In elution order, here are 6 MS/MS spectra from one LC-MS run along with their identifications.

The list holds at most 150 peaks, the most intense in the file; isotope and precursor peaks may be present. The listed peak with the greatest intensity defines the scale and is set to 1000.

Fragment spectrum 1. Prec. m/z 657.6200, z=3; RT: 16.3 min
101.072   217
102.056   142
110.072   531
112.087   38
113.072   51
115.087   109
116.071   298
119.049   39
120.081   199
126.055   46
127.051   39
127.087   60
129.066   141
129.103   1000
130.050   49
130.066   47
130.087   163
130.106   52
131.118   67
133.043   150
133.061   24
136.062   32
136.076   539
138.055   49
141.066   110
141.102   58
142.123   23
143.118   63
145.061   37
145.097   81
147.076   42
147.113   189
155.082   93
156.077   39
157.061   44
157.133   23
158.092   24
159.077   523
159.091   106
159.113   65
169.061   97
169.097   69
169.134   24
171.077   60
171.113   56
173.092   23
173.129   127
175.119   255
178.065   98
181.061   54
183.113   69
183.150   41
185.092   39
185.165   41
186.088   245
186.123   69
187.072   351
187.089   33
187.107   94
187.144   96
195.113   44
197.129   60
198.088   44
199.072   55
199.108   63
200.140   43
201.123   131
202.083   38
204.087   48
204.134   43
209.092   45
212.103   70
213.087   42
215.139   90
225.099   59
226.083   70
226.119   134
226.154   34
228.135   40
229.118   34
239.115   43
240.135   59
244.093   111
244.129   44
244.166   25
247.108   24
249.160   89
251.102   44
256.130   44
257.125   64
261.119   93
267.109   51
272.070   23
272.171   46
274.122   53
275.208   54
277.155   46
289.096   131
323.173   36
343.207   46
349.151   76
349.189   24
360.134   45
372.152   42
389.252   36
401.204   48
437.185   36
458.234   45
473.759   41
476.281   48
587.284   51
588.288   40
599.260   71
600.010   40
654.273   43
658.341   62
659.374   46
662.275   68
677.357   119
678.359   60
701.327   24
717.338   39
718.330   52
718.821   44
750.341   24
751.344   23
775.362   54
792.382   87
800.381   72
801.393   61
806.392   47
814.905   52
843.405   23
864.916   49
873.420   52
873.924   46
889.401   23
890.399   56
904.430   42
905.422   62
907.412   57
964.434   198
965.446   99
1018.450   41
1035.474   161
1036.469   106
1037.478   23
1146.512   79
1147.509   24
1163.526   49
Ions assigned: y1 = 147.113; y2 = 275.208; y3 = 389.252; y4 = 476.281; y6 = 677.357; y7 = 792.382; y8 = 907.412; y9 = 964.434; y10 = 1035.474; y11 = 1163.526; y12²⁺ = 662.275; y13²⁺ = 718.821; b2 = 187.072; b3 = 244.093; b4 = 372.152; y1-H2O = 129.103; y1-NH3 = 130.087; y7-NH3 = 775.362; y8-H2O = 889.401; y10-NH3 = 1018.450; y11-NH3 = 1146.512; b2-H2O = 169.061; b3-H2O = 226.083; a2 = 159.077; int AGQ = 257.125; int GQY = 349.151; int C[+57.0215]QA = 360.134; int YLC[+57.0215] = 437.185; Imm-Q = 101.072; Imm-C(cam) = 133.043; Imm-Y = 136.076; y6 isotope = 678.359; y9 isotope = 965.446; y10 isotope = 1036.469; y10 2nd isotope = 1037.478; y11-NH3 isotope = 1147.509
Proposed sequence: DAGQYLC[+57.0215]QAGDDSNSNKK, 99%
Mods: carbamidomethylation on C7
Explained intensity: 40%
Stretches of unproven order: D1-A2, S13-N14

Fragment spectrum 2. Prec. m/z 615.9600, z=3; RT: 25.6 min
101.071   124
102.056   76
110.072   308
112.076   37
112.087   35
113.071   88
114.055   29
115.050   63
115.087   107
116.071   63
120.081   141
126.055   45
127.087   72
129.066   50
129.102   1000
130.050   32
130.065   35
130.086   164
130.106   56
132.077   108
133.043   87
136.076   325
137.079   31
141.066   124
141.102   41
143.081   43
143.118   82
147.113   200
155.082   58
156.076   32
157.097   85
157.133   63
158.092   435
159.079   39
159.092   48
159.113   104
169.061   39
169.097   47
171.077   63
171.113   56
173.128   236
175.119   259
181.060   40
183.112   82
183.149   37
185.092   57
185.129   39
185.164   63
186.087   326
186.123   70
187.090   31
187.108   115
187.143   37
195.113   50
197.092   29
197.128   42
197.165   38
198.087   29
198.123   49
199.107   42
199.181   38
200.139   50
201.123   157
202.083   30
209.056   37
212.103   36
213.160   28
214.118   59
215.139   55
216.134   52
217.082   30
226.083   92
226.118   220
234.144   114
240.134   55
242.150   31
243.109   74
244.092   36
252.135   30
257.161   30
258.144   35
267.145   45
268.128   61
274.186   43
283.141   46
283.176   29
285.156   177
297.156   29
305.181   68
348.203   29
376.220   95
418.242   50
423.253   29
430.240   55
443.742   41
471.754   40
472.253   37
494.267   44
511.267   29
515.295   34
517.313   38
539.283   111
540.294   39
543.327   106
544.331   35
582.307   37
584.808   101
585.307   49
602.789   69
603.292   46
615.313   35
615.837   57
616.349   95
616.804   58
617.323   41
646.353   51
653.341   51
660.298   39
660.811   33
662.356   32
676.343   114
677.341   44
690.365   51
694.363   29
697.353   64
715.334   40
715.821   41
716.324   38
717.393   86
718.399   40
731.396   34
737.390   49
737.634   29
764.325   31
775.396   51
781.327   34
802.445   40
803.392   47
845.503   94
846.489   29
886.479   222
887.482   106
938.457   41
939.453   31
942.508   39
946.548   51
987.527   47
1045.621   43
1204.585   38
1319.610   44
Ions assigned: y1 = 147.113; y2 = 234.144; y3 = 305.181; y4 = 376.220; y5 = 539.283; y6 = 676.343; y8 = 886.479; y8²⁺ = 443.742; y9 = 987.527; y9²⁺ = 494.267; y11 = 1204.585; y11²⁺ = 602.789; y12 = 1319.610; b2 = 186.087; b3 = 285.156; y1-H2O = 129.102; y1-NH3 = 130.086; y2-H2O = 216.134; y13-H2O²⁺ = 715.334; y13-NH3²⁺ = 715.821; b2-NH3 = 169.061; b3-H2O = 267.145; b3-NH3 = 268.128; a2 = 158.092; a3 = 257.161; int PLH = 348.203; int PLHY = 511.267; int PLHYA = 582.307; int PLHYAA = 653.341; Imm-Q = 101.071; Imm-H = 110.072; Imm-C(cam) = 133.043; Imm-Y = 136.076; Imm-Y isotope = 137.079; b2 isotope = 187.090; y11²⁺ isotope = 603.292; y6 isotope = 677.341; y13-NH3²⁺ isotope = 716.324; y8 isotope = 887.482
Proposed sequence: NAVNQN[+0.9840]GC[+57.0215]TPLHYAASK, 85%; alternatively another sequence or form, 15%
Mods: deamidation on N6 and carbamidomethylation on C8
Explained intensity: 43%
Stretches of unproven order: N1-A2, N4-Q5, G7-C8, P10-L11

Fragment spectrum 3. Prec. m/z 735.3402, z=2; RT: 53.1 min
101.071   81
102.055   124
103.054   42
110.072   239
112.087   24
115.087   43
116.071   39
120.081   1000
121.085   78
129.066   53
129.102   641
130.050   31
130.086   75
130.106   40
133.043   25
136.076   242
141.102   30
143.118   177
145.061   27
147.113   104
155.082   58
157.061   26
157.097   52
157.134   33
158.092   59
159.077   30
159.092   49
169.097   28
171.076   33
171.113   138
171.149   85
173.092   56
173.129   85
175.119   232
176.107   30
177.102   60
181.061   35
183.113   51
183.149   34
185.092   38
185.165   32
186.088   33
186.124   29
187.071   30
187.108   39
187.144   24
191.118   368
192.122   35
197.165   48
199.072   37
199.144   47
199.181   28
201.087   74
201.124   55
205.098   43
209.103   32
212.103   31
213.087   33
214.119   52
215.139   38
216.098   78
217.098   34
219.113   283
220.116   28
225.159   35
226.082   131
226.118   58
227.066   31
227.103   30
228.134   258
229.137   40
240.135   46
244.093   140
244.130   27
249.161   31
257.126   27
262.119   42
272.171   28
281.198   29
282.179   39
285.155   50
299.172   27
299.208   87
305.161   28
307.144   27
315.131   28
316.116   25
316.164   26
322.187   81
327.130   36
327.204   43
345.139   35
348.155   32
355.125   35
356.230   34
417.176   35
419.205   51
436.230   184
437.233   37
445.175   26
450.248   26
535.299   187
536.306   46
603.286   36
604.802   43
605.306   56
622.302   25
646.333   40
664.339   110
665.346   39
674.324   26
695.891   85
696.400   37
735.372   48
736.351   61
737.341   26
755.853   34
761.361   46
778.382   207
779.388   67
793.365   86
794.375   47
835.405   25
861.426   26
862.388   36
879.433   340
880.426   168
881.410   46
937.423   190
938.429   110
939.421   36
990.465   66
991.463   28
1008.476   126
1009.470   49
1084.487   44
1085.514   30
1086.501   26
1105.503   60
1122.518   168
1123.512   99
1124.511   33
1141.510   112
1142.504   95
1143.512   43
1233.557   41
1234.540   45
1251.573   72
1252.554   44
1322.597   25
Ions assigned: y1 = 175.119; y2 = 322.187; y3 = 436.230; y4 = 535.299; y5 = 664.339; y6 = 778.382; y7 = 879.433; y8 = 1008.476; y9 = 1122.518; y11 = 1322.597; b2 = 219.113; b3 = 348.155; y1-NH3 = 158.092; y2-NH3 = 305.161; y3-NH3 = 419.205; y5-H2O = 646.333; y6-NH3 = 761.361; y7-H2O = 861.426; y8-H2O = 990.465; y10-H2O = 1233.557; y10-NH3 = 1234.540; b4-NH3 = 445.175; a2 = 191.118; int AE-CO = 173.092; int VN-CO = 186.124; int AE = 201.087; int VN = 214.119; int TN = 216.098; int EN-H2O = 226.082; int EN = 244.093; int NF = 262.119; int AEN = 315.131; int NET-H2O = 327.130; int NET = 345.139; Imm-E = 102.055; Imm-R-NH3 = 112.087; Imm-F = 120.081; Imm-F isotope = 121.085; a2 isotope = 192.122; b2 isotope = 220.116; y3 isotope = 437.233; y4 isotope = 536.306; y5 isotope = 665.346; y6 isotope = 779.388; y8-H2O isotope = 991.463; y9 isotope = 1123.512; y9 2nd isotope = 1124.511
Proposed sequence: FAENETNEVNFR, 99%
Mods: none
Explained intensity: 45%
Stretches of unproven order: none

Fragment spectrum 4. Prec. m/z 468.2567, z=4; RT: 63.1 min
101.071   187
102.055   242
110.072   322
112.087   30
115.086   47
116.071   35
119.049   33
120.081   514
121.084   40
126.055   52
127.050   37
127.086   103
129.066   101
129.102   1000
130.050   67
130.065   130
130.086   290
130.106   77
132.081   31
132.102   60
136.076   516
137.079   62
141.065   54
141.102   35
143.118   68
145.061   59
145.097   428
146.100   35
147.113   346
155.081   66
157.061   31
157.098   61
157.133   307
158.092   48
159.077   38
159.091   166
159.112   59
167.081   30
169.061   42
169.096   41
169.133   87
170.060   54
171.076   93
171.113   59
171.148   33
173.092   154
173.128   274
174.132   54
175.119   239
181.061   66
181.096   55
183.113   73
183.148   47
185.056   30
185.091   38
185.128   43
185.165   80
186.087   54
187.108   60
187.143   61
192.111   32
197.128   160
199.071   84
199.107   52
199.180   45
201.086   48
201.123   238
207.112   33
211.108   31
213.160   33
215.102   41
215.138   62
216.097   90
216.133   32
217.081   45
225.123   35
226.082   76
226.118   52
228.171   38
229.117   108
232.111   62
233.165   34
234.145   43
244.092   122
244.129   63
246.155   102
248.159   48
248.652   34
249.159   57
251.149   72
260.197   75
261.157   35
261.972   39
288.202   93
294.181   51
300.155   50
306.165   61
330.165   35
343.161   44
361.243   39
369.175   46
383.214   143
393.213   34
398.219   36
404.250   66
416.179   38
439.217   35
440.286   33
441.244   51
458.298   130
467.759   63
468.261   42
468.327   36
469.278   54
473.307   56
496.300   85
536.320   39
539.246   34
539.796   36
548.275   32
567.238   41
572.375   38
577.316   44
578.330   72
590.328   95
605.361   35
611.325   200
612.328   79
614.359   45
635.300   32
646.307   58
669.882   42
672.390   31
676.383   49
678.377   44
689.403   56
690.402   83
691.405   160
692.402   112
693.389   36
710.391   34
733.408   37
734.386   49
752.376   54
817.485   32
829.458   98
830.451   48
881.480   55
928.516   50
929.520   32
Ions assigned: y1 = 147.113; y2 = 260.197; y3 = 361.243; y4 = 458.298; y5 = 605.361; y7 = 829.458; y8 = 928.516; y12²⁺ = 678.377; y16³⁺ = 590.328; b2 = 173.092; b4 = 416.179; y1-H2O = 129.102; y1-NH3 = 130.086; y4-H2O = 440.286; y5-H2O²⁺ = 294.181; y12-NH3²⁺ = 669.882; b2-H2O = 155.081; a2 = 145.097; int VEA = 300.155; int NEV = 343.161; Imm-E = 102.055; Imm-H = 110.072; Imm-F = 120.081; Imm-F isotope = 121.084; a2 isotope = 146.100; y8 isotope = 929.520
Proposed sequence: TANEVEAVKVHSFPTLK, 99%
Mods: none
Explained intensity: 33%
Stretches of unproven order: N3-E4, E6-K9, H11-S12

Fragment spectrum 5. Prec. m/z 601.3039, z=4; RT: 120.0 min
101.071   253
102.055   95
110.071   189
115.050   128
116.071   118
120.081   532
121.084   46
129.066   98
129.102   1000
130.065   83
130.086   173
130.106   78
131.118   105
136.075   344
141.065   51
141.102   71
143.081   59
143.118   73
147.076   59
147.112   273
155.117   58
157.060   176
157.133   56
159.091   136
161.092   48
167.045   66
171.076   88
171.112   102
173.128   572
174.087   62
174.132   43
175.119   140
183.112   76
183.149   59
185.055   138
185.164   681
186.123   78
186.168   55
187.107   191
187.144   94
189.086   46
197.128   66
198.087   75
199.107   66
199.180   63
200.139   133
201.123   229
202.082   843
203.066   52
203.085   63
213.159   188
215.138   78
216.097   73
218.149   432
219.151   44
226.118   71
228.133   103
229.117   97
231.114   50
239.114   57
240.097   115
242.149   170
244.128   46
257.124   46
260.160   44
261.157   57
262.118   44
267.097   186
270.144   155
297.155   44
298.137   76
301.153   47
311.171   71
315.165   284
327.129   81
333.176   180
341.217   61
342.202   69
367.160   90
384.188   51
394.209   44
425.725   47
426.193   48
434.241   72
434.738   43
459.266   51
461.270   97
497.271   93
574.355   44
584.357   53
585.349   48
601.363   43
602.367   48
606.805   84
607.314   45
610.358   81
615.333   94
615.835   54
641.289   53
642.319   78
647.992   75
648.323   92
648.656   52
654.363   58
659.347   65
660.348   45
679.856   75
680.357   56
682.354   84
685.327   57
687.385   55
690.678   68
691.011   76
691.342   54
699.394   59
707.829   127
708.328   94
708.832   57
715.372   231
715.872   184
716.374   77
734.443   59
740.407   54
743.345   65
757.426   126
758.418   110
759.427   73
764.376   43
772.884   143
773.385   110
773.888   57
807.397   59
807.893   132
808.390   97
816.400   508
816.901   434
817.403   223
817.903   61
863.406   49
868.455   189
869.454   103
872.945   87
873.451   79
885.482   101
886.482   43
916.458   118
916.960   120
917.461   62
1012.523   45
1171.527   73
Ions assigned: y1 = 147.112; y2 = 218.149; y3 = 333.176; y4 = 461.270; y5 = 574.355; y11²⁺ = 615.333; y12²⁺ = 679.856; y13²⁺ = 715.372; y14²⁺ = 772.884; y15²⁺ = 816.400; y16²⁺ = 872.945; y17²⁺ = 916.458; b2 = 202.082; b3 = 315.165; b19³⁺ = 690.678; y1-H2O = 129.102; y1-NH3 = 130.086; y2-H2O = 200.139; y2-NH3 = 201.123; y14-NH3²⁺ = 764.376; y15-H2O²⁺ = 807.397; y15-NH3²⁺ = 807.893; b2-NH3 = 185.055; b3-H2O = 297.155; b3-NH3 = 298.137; b4-NH3 = 426.193; b6-NH3 = 641.289; a2 = 174.087; Imm-Q = 101.071; Imm-E = 102.055; y1-H2O isotope = 130.106; b2 isotope = 203.085; y2 isotope = 219.151; y11²⁺ isotope = 615.835; y12²⁺ isotope = 680.357; b19³⁺ isotope = 691.011; b19³⁺ 2nd isotope = 691.342; y13²⁺ isotope = 715.872; y13²⁺ 2nd isotope = 716.374; y14²⁺ isotope = 773.385; y14²⁺ 2nd isotope = 773.888; y15-NH3²⁺ isotope = 808.390; y15²⁺ isotope = 816.901; y15²⁺ 2nd isotope = 817.403; y15²⁺ 3rd isotope = 817.903; y16²⁺ isotope = 873.451; y17²⁺ isotope = 916.960; y17²⁺ 2nd isotope = 917.461
Proposed sequence: SNLQQSISDAEQRGENALKDAK, 99%
Mods: none
Explained intensity: 44%
Stretches of unproven order: S1-N2, Q12-A17

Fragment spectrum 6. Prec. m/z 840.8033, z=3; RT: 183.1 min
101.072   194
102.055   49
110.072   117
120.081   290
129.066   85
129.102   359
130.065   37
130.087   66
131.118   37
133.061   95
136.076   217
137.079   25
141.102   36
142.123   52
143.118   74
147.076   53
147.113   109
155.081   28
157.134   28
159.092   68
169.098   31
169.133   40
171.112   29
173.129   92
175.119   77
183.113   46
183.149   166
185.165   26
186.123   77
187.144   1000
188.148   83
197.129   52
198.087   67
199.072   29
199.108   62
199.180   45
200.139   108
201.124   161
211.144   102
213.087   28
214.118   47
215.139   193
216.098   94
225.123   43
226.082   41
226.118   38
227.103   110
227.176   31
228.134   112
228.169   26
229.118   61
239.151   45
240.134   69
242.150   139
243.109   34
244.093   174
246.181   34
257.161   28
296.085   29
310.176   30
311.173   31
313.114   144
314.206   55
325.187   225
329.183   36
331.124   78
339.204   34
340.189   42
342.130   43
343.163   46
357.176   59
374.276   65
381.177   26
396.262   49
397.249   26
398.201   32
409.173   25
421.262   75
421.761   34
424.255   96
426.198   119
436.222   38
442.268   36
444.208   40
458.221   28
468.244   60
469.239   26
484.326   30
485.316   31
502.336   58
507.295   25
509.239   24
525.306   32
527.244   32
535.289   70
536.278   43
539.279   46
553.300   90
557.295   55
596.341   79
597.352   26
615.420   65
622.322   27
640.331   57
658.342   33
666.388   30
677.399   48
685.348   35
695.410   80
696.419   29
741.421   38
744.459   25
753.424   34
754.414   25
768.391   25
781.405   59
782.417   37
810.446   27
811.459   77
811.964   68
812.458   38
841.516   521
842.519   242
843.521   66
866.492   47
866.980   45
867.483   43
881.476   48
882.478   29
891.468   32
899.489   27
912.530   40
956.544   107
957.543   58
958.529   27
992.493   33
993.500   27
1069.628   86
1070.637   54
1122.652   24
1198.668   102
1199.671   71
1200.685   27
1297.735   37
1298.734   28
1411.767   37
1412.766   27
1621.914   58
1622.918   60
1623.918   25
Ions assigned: y1 = 147.113; y2 = 246.181; y3 = 374.276; y4 = 502.336; y5 = 615.420; y6 = 744.459; y7²⁺ = 421.262; y8 = 956.544; y9 = 1069.628; y10 = 1198.668; y11 = 1297.735; y12 = 1411.767; y14 = 1621.914; y14²⁺ = 811.459; b2 = 215.139; b3 = 329.183; b4 = 458.221; b6 = 658.342; b8 = 899.489; y1-H2O = 129.102; y1-NH3 = 130.087; y2-H2O = 228.169; y4-H2O = 484.326; y13-NH3²⁺ = 754.414; y15-H2O²⁺ = 866.492; y15-NH3²⁺ = 866.980; b2-H2O = 197.129; b3-H2O = 311.173; b5-H2O = 527.244; b6-H2O = 640.331; b8-H2O = 881.476; a2 = 187.144; int NQ[+0.9840]S-H2O = 313.114; int SLL = 314.206; int PLN = 325.187; int NQ[+0.9840]S = 331.124; int LQP = 339.204; int PEI = 340.189; int DPE = 342.130; int NVE = 343.163; int INQ[+0.9840] = 357.176; int PLNV = 424.255; int SLLQ = 442.268; int INQ[+0.9840]S = 444.208; int PEIQ = 468.244; int PLNVE = 553.300; int PEIQK = 596.341; int PEIQKV = 695.410; Imm-Q = 101.072; Imm-E = 102.055; a2 isotope = 188.148; y7²⁺ isotope = 421.761; int PEIQKV isotope = 696.419; y14²⁺ isotope = 811.964; y14²⁺ 2nd isotope = 812.458; y15-NH3²⁺ isotope = 867.483; b8-H2O isotope = 882.478; y8 isotope = 957.543; y9 isotope = 1070.637; y10 isotope = 1199.671; y11 isotope = 1298.734; y12 isotope = 1412.766; y14 isotope = 1622.918; y14 2nd isotope = 1623.918
Proposed sequence: TINQ[+0.9840]SLLQPLNVEIDPEIQKVK, 90%; alternatively TIN[+0.9840]QSLLQPLNVEIDPEIQKVK, 5%
Mods: deamidation on Q4
Explained intensity: 48%
Stretches of unproven order: T1-I2, S5-L6, L7-Q8, P9-L10

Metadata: Organism(s): Homo sapiens. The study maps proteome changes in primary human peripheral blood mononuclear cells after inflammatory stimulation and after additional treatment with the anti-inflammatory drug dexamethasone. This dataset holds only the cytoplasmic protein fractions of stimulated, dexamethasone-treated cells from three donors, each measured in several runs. Sample conditions: material: peripheral blood mononuclear cells; treatment: inflammatory stimulation plus dexamethasone; extract: cytoplasmic proteins. The peptide ions were fragmented by HCD.